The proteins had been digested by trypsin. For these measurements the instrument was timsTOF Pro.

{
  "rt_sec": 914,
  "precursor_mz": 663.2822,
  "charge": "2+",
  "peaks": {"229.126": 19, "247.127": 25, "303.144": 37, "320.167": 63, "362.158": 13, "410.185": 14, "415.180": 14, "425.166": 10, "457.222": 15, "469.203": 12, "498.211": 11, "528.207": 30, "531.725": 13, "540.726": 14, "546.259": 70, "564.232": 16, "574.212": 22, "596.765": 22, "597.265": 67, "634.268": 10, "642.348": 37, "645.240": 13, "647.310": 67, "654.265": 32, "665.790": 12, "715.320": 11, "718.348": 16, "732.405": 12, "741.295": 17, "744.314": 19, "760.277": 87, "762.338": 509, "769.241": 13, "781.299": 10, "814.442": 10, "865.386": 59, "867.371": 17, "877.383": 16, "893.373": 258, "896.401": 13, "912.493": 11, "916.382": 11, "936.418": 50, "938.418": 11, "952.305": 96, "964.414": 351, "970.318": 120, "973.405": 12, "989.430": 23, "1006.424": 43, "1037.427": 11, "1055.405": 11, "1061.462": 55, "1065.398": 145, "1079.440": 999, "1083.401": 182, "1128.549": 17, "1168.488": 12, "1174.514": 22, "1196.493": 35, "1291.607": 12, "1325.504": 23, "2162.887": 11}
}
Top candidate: YRPETDMADLD 99%
PTMs: none; Theoretical neutral mass: 1324.5605 Da; Mass error: -8.1 ppm
Interpreted peaks: 247.13: y2; 303.14: b2-17; 320.17: b2; 362.16: y3; 415.18: y4-18; 546.26: b4; 564.23: y5; 574.21: int. PETDM; 596.77: b10^2; 647.31: b5; 762.34: b6; 865.39: a7; 893.37: b7; 936.42: a8; 964.41: b8; 1079.44: b9; 1174.51: b10-18